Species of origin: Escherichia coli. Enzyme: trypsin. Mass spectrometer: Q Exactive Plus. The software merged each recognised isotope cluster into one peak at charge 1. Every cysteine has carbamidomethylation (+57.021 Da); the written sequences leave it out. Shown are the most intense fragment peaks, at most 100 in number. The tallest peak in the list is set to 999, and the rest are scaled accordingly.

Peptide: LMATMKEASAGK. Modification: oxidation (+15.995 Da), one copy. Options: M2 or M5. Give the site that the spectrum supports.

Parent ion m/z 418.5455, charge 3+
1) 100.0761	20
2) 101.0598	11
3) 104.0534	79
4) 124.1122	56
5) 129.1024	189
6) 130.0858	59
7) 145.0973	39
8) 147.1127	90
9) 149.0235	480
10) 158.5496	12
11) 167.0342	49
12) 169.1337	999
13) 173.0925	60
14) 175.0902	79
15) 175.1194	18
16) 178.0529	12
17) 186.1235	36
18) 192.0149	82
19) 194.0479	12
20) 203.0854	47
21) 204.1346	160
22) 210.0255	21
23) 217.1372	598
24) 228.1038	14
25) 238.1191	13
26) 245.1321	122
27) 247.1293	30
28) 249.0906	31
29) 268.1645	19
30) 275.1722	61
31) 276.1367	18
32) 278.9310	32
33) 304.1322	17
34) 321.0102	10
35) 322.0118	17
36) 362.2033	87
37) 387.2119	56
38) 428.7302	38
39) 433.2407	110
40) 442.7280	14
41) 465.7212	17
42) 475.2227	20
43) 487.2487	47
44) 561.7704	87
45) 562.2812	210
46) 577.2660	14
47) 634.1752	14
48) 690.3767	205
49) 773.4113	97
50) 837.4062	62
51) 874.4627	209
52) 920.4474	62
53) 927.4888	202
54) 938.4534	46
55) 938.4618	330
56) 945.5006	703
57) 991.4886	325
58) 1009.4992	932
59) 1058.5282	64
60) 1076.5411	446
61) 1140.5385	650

Position of the modification: M5. Written out: LMATM(+15.99)KEASAGK. b_2 at 245.1321, y_9 at 938.4618 and y_10 at 1009.4992 can be matched with the modification on M5, but not with it on M2.

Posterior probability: 0.99
Peak assignments:
m/z 104.0534: imm. M
m/z 129.1024: y_1-H2O
m/z 130.0858: y_1-NH3
m/z 147.1127: y_1
m/z 173.0925: y_4-NH3^2
m/z 175.0902: int MA-CO
m/z 186.1235: y_2-H2O
m/z 203.0854: int MA
m/z 204.1346: y_2
m/z 217.1372: a_2
m/z 245.1321: b_2
m/z 249.0906: int TM(+15.99)
m/z 275.1722: y_3
m/z 276.1367: int M(+15.99)K
m/z 304.1322: int MAT
m/z 362.2033: y_4
m/z 433.2407: y_5
m/z 561.7704: y_11-H2O^2
m/z 562.2812: y_6
m/z 690.3767: y_7
m/z 773.4113: y_8-CH4SO
m/z 837.4062: y_8
m/z 874.4627: y_9-CH4SO
m/z 920.4474: y_9-H2O
m/z 938.4618: y_9
m/z 945.5006: y_10-CH4SO
m/z 991.4886: y_10-H2O
m/z 1009.4992: y_10
m/z 1076.5411: y_11-CH4SO
m/z 1140.5385: y_11